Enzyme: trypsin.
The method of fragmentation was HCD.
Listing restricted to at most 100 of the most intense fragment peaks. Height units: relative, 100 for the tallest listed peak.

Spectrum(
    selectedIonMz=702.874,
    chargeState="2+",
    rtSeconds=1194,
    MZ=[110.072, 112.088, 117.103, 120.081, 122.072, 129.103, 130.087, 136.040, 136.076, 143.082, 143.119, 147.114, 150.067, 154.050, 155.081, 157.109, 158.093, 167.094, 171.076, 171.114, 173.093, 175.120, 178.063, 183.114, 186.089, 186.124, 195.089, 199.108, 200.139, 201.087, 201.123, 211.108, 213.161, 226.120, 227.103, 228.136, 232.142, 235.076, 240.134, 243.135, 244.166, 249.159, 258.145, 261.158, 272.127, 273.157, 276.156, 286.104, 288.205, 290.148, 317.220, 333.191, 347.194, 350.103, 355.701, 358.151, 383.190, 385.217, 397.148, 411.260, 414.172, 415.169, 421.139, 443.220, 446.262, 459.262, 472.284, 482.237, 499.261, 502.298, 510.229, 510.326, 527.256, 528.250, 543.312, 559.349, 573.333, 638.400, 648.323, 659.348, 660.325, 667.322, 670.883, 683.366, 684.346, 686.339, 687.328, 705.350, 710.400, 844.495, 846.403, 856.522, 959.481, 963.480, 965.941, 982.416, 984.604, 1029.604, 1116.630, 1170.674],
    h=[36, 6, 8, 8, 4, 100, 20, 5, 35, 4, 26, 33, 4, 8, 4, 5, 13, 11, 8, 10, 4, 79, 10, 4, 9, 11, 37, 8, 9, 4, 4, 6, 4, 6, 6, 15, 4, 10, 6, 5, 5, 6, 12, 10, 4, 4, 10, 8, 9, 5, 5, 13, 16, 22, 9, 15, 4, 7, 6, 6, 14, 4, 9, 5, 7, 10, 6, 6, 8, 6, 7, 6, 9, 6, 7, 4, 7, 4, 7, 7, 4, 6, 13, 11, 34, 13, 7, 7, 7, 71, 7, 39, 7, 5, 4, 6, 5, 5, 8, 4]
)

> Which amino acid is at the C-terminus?
Lysine, written K.

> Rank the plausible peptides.
SM[+15.9949]DAKPTVLVAEK 99%

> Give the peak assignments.
y1-H2O 129.103, y8 856.522, y1 147.114, b3 350.103, y1-NH3 130.087, y3 347.194, y2-H2O 258.145, b2 235.076, y2 276.156, b4 421.139, b2-CH4SO 171.076, b3-CH4SO 286.104, y12++ 659.348, b9 959.481, y4 446.262, b8 846.403, y9 984.604, y5 559.349, y11 1170.674

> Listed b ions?
b2, b3, b4, b8 and b9.

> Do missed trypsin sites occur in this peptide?
None.

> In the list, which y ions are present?
y1, y2, y3, y4, y5, y8, y9, y11 and y12.